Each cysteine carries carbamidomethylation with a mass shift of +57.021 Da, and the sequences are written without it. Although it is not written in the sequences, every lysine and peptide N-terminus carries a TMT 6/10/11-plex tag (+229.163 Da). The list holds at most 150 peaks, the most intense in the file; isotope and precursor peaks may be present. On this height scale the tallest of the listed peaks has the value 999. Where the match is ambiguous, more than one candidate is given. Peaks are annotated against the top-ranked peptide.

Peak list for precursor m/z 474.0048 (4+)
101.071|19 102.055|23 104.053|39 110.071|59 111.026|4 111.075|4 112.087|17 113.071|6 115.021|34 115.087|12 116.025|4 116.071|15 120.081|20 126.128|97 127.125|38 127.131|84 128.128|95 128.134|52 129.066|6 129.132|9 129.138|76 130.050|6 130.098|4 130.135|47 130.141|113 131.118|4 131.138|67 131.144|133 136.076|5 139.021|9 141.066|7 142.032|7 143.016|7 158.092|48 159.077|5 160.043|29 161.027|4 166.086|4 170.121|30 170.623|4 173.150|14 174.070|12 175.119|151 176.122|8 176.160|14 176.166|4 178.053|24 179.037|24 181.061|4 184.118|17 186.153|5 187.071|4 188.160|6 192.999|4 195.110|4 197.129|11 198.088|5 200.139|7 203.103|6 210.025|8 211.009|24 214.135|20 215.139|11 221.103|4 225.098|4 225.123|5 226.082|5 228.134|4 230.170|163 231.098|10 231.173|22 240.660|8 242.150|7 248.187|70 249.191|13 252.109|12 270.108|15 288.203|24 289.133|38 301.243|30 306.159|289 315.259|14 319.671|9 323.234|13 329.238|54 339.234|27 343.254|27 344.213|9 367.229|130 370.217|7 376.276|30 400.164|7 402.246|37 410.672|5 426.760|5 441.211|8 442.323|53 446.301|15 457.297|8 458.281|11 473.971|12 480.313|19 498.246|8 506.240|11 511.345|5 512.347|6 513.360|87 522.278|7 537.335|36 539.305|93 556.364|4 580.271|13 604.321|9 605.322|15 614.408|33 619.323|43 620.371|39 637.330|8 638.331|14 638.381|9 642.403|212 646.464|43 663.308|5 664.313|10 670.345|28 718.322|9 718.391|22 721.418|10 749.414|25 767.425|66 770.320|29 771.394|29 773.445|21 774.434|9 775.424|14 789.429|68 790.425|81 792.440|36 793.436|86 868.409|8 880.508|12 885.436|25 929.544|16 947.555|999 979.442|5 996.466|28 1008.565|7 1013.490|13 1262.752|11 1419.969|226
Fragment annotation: y1 +R (175.119), y2 +I (288.203), y3 +N (402.246), y4 +H (539.305), y5 +M (670.345), y6 +T (771.394), y7 +N (885.436), y8 +Q (1013.490), b1 +H (367.229), b1^2 (184.118), b2 +L (480.313), b2^2 (240.660), b3 +G (537.335), b4 +T (638.381), b5 +E (767.425), b6 +I (880.508), b7 +Q (1008.565), y1-17 (158.092), y4-17 (522.278), y7-17 (868.409), y8-17 (996.466), y8-18^2 (498.246), b4-18 (620.371), b5-18 (749.414), a1 (339.234), Imm-Q (101.071), Imm-E (102.055), Imm-M (104.053), Imm-H (110.071), Imm-R-17 (112.087), tag ion (230.170), reporter (126.128), reporter (127.125), reporter (127.131), reporter (128.128), reporter (128.134), reporter (129.132), reporter (129.138), reporter (130.135), reporter (130.141), reporter (131.138), reporter (131.144), Imm-H iso1 (111.075), y1 iso1 (176.122), tag ion iso1 (231.173)
Candidate: HLGTEIQNTMHNIR
Estimated probability: 0.99
Alternatives: none close
Modified residues: only the fixed ones
Elemental formula: C77[13C]4H134N25[15N]O24S
Monoisotopic mass: 1891.9890 Da
Mass error: +0.6 ppm
Matched intensity: 38%
Cleavages seen: 13 of 13
Protein match: TBC1 domain family member 2A (TBC1D2, Q9BYX2)
Position in protein: 210-223
Organism: Homo sapiens
Stretches of unproven order: none

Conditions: The sample was prepared from Homo sapiens. Sample conditions: material: esophageal biopsy; multiplexed: Barrett's esophagus, paired adjacent normal and non-Barrett's control biopsies. Peptides were produced with trypsin as the protease. What were the spectra measured on? Q Exactive HF-X. Where isotope peaks gave a fragment's charge, it was converted to its singly charged m/z.